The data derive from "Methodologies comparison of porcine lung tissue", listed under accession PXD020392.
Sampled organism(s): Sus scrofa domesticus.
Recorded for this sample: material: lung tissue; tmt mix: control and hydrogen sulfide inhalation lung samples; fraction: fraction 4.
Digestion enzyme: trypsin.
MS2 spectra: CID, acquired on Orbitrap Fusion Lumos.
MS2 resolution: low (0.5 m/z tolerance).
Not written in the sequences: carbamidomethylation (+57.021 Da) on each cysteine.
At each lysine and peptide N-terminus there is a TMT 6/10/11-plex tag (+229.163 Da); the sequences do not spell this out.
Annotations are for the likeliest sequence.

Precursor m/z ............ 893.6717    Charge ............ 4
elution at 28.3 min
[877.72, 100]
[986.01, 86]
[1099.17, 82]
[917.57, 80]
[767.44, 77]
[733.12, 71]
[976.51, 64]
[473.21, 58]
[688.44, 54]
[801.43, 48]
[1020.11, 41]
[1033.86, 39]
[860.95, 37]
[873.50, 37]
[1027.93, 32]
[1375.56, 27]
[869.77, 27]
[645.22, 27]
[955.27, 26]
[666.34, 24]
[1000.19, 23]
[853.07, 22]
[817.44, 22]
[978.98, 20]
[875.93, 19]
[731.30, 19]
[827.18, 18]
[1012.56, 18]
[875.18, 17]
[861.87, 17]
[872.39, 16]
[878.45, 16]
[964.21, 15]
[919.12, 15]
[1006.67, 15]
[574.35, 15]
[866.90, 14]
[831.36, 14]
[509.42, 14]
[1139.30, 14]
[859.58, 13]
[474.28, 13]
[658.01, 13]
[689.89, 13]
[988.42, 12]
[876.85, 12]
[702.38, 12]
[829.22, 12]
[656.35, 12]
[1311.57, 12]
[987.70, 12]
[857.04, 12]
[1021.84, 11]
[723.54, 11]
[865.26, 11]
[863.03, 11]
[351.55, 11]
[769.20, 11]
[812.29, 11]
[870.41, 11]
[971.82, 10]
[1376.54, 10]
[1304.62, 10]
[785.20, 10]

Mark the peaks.
y2 +PK at 473.21, y3 +T at 574.35, y4 +A at 645.22, y6 +GD at 817.44, y7 +M[+15.9949] at 964.21, y11 at 1375.56, y11^2 at 688.44, y13^2 +PE at 801.43, y14^2 +H at 869.77, y18^2 at 1020.11, b2 +KD at 702.38, b2^2 at 351.55, b3 +E at 831.36, b5^2 +GE at 509.42, b9^2 at 666.34, b11^2 +SD at 767.44, b15^2 at 917.57, b16^2 +H at 986.01, b18^2 +PE at 1099.17, b18^3 at 733.12, b22^2 at 1304.62, b25^3 +M[+15.9949]GD at 976.51, b27^3 +AT at 1033.86, y2+i at 474.28, y11+i at 1376.54

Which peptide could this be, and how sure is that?
KDEGEGAGESDGAGDHPEPGQEM[+15.9949]GDATPK - secure

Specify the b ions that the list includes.
b2, b3, b5, b9, b11, b15, b16, b18, b22, b25 and b27.

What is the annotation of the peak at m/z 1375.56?
mz=1375.56; ion=y11; description=the last 11 residues (PGQEMGDATPK), charge 1+